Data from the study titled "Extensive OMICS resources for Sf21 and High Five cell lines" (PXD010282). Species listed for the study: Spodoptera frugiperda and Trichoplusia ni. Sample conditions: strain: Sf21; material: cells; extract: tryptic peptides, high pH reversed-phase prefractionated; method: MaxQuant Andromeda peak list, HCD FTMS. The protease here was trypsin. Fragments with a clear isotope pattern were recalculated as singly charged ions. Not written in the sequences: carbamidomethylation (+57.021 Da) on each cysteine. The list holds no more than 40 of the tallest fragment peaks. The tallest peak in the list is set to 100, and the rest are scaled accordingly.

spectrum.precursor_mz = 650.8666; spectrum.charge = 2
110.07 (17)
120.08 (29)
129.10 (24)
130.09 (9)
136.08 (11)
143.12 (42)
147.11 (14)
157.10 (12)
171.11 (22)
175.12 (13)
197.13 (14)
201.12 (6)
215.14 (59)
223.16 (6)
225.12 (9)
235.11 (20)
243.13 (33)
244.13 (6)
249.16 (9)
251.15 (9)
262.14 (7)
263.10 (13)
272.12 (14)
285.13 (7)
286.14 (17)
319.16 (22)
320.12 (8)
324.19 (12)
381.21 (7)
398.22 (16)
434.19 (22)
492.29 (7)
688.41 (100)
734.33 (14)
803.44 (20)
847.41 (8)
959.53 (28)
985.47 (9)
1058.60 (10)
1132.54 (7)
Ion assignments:
y6	688.41
a2	215.14
VA-CO internal	143.12
b2	243.13
Imm-F	120.08
y9	959.53
VG-CO internal	129.10
VA internal	171.11
y7	803.44
GVD internal	272.12
PV internal	197.13
y1	175.12
b3-H2O	324.19
VG internal	157.10
y10	1058.60
b2-H2O	225.12
b4-H2O	381.21
y4	492.29
Possible peptides:
* ELVGVDPVAVFR	very high, 99%
Modified residues: none
Formula: C60H97N15O17
Theoretical neutral mass: 1299.7187 Da
Mass error: -0.0 ppm
Explained intensity: 64%
Cleavages seen: 6 of 11